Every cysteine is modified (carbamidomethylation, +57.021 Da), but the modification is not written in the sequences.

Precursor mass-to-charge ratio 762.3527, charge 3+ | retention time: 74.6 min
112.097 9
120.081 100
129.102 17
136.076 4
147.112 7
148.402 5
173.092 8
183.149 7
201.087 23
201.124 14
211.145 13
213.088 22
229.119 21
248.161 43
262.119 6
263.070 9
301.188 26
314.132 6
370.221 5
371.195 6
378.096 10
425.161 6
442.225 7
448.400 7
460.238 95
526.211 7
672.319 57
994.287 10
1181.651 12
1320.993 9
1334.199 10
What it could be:
1. AEVENWDFFFNTIPDPDTK 90%
PTMs: none | Calculated mass: 2284.0324 Da | Cleavages seen: 5 of 18 | Observed mass: 2284.036 Da
Annotated peaks: 120.081 = immonium F; 460.238 = y4; 672.319 = y6; 248.161 = y2; 201.087 = b2; 213.088 = internal-PD; 229.119 = internal-EV; 129.102 = y1-H2O; 201.124 = internal-EV-CO; 211.145 = internal-IP; 173.092 = a2; 526.211 = b5-NH3; 183.149 = internal-IP-CO; 442.225 = y4-H2O; 147.112 = y1; 262.119 = internal-FN; 314.132 = internal-PDT

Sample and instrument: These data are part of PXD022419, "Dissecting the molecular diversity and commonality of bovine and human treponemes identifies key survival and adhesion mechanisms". The sample: organism: Treponema pedis; material: cell pellet. Proteins were cut into peptides with trypsin. The spectra were recorded on Q Exactive.